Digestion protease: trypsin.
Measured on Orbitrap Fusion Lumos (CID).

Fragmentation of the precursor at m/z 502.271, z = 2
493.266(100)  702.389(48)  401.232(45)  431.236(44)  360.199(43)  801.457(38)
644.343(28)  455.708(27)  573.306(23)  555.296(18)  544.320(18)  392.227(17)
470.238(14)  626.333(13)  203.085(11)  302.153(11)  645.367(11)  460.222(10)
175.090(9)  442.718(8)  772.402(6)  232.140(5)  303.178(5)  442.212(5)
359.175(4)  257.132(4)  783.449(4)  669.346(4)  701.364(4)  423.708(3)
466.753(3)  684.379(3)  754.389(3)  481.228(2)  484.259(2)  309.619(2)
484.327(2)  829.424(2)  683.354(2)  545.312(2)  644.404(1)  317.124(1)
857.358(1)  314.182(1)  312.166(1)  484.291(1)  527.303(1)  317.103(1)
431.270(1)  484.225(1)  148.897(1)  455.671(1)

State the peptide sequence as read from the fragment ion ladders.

The precursor's neutral mass is 1002.527 Da, given m/z 502.271 and charge 2+.

The y-ion series, read from the C-terminus, with a start of 19.018 (water plus a proton):
y2 232.140: +213.122 = a gap, perhaps G + R, or N + V
y3 303.178: +71.038 = A
y4 360.199: +57.021 = G
y5 431.236: +71.037 = A
y6 544.320: +113.084 = L/I
y7 645.367: +101.047 = T
y8 702.389: +57.022 = G
y9 801.457: +99.068 = V
Between the last y ion and the whole peptide (MH+): 202.08 = a gap, perhaps A + M, or C + V, or D + S, or T + T

The b series is read from the N-terminus and starts from a proton (1.007):
b2 203.085: +202.078 = a gap, perhaps A + M, or C + V, or D + S, or T + T
b3 302.153: +99.068 = V
b4 359.175: +57.022 = G
b5 460.222: +101.047 = T
b6 573.306: +113.084 = L/I
b7 644.343: +71.037 = A
b8 701.364: +57.021 = G
b9 772.402: +71.038 = A
b10 829.424: +57.022 = G
What remains between the final b ion and the whole peptide (MH+, less water)? 156.10 = R

These singly charged ions give only part of the sequence: (202.078 Da)VGTLAGAGR. L stands for leucine or isoleucine, which have the same mass.

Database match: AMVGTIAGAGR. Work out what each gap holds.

202.078: AM, 202.078 by calculation
Its calculated mass is 1002.528 Da, and the precursor gives 1002.527.

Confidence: secure, 99%
Fragment matches: 175.090 = a2, 203.085 = b2, 232.140 = y2, 302.153 = b3, 303.178 = y3, 314.182 = y7-H2O^2, 359.175 = b4, 360.199 = y4, 392.227 = y9-H2O^2, 401.232 = y9^2, 431.236 = y5, 442.212 = b5-H2O, 460.222 = b5, 466.753 = y10^2, 493.266 = precursor-H2O^2, 544.320 = y6, 545.312 = a6, 555.296 = b6-H2O, 573.306 = b6, 626.333 = b7-H2O, 644.343 = b7, 645.367 = y7, 683.354 = b8-H2O, 684.379 = y8-H2O, 701.364 = b8, 702.389 = y8, 754.389 = b9-H2O, 772.402 = b9, 783.449 = y9-H2O, 801.457 = y9, 829.424 = b10